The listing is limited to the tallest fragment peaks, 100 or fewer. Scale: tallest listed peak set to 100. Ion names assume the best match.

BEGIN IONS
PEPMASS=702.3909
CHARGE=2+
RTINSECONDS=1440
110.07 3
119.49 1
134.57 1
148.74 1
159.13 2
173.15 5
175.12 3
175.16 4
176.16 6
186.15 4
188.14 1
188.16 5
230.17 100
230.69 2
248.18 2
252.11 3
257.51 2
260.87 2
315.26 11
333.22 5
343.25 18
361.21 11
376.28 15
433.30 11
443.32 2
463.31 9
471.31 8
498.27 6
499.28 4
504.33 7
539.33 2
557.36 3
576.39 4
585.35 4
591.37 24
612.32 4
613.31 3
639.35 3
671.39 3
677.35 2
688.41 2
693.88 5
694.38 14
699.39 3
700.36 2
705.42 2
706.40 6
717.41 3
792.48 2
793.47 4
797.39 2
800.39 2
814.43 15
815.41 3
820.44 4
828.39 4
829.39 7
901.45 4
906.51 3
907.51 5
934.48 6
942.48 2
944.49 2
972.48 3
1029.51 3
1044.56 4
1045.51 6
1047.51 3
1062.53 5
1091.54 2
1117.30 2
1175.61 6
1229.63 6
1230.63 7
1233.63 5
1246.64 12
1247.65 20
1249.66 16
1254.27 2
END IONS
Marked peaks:
376.28 y1 +K[+229.1629]
463.31 y2 +S
576.39 y3 +I
906.51 y6 +NSE
361.21 b1 +[+229.1629]-M
498.27 b2 +H
612.32 b3 +N
828.39 b5 +SE
688.41 y4-NH3
333.22 a1
800.39 a5
693.88 precursor-NH3^2+
110.07 Imm-H
230.17 whole tag
Assignment: [+229.1629]-MHNSEISK[+229.1629]
Certainty: very likely, 90%
Alternatives: -
Mods: a TMT 6/10/11-plex tag on the N-terminus and a TMT 6/10/11-plex tag on K8
Formula: C54[13C]8H104N14[15N]2O18S
Monoisotopic mass: 1402.7644 Da
Cleavages seen: 6 of 7
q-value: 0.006
Precursor neutral mass: 1402.767 Da
Order not shown by the fragments: S4-E5
Apparently also in the isolation window: [+229.1629]-LQNNDSAGK[+229.1629], 2+, precursor 702.90. Ions: y2 433.30, b2 471.31, y3 504.33, y4 591.37, b4 699.39, b5 814.43, y6 820.44, b6 901.45, y7 934.48, b8 1029.51, y8 1062.53

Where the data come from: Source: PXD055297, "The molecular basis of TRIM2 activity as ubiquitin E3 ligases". Species listed for the study: Homo sapiens and Mus musculus. Conditions of this sample: method: TMT isobaric labelling, high pH reversed-phase fractionation, nanoLC-MS/MS DDA; fraction: fraction 11. Proteolysis was carried out with trypsin. Method used for fragmentation: HCD.